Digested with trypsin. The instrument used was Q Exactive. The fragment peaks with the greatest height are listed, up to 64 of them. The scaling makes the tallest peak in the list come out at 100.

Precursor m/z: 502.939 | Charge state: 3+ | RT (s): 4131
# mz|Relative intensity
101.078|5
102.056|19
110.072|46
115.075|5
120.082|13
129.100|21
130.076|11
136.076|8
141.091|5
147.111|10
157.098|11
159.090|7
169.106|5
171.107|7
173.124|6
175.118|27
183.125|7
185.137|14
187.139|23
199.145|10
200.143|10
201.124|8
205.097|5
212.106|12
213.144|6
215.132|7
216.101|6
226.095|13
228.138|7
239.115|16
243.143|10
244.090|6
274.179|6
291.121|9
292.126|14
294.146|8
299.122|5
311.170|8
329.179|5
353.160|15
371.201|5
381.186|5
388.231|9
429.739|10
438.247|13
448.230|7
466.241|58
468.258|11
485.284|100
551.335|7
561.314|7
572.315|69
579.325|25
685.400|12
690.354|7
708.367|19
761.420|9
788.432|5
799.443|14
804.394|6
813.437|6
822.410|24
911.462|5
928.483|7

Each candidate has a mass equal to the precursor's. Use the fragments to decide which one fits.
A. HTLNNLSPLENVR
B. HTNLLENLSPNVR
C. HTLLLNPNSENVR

B, peptide HTNLLENLSPNVR.

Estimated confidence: 0.99
Peak assignments:
  102.056 immonium E
  110.072 immonium H
  175.118 y1+
  201.124 internal LS
  239.115 b2+
  243.143 y4++
  311.170 internal PNV
  329.179 internal TNL
  353.160 b3+
  371.201 y3-NH3+
  388.231 y3+
  438.247 a4+
  448.230 b4-H2O+
  466.241 b4+
  485.284 y4+
  561.314 b5-H2O+
  572.315 y5+
  579.325 b5+
  685.400 y6+
  690.354 b6-H2O+
  708.367 b6+
  799.443 y7+
  804.394 b7-H2O+
  822.410 b7+
  911.462 y8-NH3+
  928.483 y8+